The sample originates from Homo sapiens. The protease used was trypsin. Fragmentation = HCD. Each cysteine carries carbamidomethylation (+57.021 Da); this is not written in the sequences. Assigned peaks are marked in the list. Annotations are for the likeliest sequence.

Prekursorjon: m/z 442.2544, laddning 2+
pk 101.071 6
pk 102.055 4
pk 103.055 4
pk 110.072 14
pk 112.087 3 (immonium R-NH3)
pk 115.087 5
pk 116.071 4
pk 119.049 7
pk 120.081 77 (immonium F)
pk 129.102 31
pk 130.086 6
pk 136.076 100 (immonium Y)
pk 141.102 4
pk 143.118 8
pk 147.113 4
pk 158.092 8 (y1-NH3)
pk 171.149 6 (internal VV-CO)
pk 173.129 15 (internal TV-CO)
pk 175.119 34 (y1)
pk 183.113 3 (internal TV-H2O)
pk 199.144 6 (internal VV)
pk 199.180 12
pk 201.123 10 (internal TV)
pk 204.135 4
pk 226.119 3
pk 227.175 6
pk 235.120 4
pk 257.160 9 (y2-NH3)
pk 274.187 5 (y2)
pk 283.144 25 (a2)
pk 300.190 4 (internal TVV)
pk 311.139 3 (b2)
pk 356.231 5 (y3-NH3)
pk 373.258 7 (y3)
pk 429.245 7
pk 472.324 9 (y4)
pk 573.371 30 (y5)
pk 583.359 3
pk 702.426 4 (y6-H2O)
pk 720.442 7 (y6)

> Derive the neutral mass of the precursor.
Mass (neutral) 882.494 Da, computed as (m/z − 1.00728) × 2.

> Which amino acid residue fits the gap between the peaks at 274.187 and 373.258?
A gap of 99.071 fits valine (V), residue mass 99.068.

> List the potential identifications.
YFTVVVR
Conf.: almost certain, 99%

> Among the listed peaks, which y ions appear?
y1, y2, y3, y4, y5 and y6.

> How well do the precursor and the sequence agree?
Theory gives m/z 442.2554; the error is then -2.4 ppm.

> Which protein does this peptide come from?
Receptor-type tyrosine-protein phosphatase beta (PTPRB, P23467), residues 1487 to 1493.